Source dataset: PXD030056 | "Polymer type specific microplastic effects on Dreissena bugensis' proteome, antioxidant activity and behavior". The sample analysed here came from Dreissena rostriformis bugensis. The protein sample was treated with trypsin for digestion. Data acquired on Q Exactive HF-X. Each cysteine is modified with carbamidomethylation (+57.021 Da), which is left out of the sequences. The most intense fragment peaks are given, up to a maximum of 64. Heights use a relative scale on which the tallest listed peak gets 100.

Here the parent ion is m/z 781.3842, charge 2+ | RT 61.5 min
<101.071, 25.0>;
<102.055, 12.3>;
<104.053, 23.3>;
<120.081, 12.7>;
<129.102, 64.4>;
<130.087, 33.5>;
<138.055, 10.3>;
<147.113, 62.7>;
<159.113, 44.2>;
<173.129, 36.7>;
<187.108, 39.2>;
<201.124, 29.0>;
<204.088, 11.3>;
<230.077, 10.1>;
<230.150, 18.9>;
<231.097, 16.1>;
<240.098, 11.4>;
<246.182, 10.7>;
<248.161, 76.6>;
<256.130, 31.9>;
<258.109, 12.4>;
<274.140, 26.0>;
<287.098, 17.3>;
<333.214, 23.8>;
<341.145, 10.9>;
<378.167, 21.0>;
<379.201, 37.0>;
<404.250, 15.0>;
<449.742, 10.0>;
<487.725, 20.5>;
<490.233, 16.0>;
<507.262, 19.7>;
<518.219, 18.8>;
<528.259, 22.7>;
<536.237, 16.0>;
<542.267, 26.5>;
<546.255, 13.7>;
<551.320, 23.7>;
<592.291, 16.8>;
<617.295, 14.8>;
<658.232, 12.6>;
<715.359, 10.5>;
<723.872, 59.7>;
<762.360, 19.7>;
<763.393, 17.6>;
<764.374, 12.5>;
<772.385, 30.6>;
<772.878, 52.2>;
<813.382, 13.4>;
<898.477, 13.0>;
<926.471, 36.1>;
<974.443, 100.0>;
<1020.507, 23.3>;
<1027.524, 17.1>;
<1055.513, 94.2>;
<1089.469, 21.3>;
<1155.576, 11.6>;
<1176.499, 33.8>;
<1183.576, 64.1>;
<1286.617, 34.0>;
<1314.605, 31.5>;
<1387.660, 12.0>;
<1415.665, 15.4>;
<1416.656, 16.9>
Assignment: unknown